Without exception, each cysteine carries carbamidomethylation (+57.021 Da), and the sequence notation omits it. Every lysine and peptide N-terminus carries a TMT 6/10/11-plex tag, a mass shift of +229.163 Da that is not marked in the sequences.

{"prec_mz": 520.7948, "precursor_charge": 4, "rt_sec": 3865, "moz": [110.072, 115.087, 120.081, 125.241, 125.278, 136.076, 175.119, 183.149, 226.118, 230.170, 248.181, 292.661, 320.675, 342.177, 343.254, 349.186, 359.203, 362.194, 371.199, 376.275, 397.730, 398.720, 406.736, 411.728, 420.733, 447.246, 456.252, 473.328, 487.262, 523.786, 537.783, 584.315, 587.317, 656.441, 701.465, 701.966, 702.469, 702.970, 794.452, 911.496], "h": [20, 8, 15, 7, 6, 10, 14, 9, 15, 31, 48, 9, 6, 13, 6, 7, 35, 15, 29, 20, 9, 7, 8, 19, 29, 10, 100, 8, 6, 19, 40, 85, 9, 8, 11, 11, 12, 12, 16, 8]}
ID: LCHTVAYVLPLPQPSR
Confidence: secure, 99%
Modified residues: only the fixed ones
Molecular formula: C92[13C]4H155N24[15N]O24S
Monoisotopic mass: 2079.1502 Da
Explained intensity: 71%
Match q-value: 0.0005
Assignments: 110.072 (H immonium), 136.076 (Y immonium), 175.119 (y1), 226.118 (internal PQ), 230.170 (whole tag), 292.661 (y5²⁺), 320.675 (b3²⁺), 342.177 (y3-NH3), 343.254 (b1), 359.203 (y3), 362.194 (b4-H2O²⁺), 371.199 (b4²⁺), 397.730 (y7²⁺), 411.728 (b5-H2O²⁺), 420.733 (b5²⁺), 447.246 (b6-H2O²⁺), 456.252 (b6²⁺), 487.262 (y4), 537.783 (b7²⁺), 584.315 (y5), 587.317 (b8²⁺), 794.452 (y7), 911.496 (b6)

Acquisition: The analysed material came from Gadus morhua. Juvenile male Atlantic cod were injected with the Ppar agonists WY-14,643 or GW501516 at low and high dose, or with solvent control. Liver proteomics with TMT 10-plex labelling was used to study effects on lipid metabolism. Protease for the digest: trypsin. The fragmentation method was HCD, and the measurements were made on Q Exactive.